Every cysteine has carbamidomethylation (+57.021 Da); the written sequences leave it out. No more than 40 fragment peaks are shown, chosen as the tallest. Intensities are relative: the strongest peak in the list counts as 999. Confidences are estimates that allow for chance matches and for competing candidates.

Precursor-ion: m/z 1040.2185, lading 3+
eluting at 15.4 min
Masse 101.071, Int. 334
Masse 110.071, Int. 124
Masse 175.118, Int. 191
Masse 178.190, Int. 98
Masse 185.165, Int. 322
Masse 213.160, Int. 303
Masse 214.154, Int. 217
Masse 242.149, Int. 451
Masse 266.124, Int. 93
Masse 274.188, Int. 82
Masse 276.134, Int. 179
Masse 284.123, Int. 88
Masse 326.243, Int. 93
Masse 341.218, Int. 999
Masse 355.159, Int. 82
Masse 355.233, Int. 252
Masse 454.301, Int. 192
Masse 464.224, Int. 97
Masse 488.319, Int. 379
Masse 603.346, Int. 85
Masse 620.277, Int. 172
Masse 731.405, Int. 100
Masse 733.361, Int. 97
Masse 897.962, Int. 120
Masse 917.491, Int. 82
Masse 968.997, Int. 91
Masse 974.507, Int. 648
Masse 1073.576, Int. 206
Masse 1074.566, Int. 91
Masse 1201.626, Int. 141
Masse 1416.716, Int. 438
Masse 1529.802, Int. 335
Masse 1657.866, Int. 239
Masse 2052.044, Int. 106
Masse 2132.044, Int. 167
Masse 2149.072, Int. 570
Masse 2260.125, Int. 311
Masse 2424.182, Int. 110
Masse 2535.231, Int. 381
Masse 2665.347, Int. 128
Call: VLQILQFQPDAAHQISQQVGWQDTLVR, very high, 99%
Formula: C140H220N40O41; Precursor error: -0.7 ppm; Matched intensity: 95%; Cleavages seen: 20 of 26; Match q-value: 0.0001; Precursor neutral mass: 3117.634 Da; Order not shown by the fragments: V1-L2, L5-Q6, F7-Q8, S16-Q17, T24-L25
Peak annotations:
m/z 175.118: y1 +R
m/z 274.188: y2 +V
m/z 488.319: y4 +TL
m/z 603.346: y5 +D
m/z 731.405: y6 +Q
m/z 917.491: y7 +W
m/z 974.507: y8 +G
m/z 1073.576: y9 +V
m/z 1201.626: y10 +Q
m/z 1416.716: y12 +SQ
m/z 1529.802: y13 +I
m/z 1657.866: y14 +Q
m/z 897.962: y15²⁺ +H
m/z 968.997: y17²⁺ +AA
m/z 2052.044: y18 +D
m/z 2149.072: y19 +P
m/z 2424.182: y21 +FQ
m/z 2665.347: y23 +LQ
m/z 213.160: b2 +VL
m/z 341.218: b3 +Q
m/z 454.301: b4 +I
m/z 2132.044: y19-NH3
m/z 2260.125: y20-NH3
m/z 2535.231: y22-NH3
m/z 185.165: a2
m/z 214.154: internal LQ-CO
m/z 242.149: internal LQ
m/z 266.124: internal HQ
m/z 276.134: internal QF
m/z 284.123: internal PDA
m/z 355.159: internal PDAA
m/z 355.233: internal LQI
m/z 620.277: internal PDAAHQ
m/z 101.071: imm Q
m/z 110.071: imm H

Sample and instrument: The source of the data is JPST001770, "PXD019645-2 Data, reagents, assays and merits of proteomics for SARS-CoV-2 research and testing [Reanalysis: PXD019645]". The proteins were cleaved with trypsin. The instrument in this experiment was Orbitrap Fusion Lumos.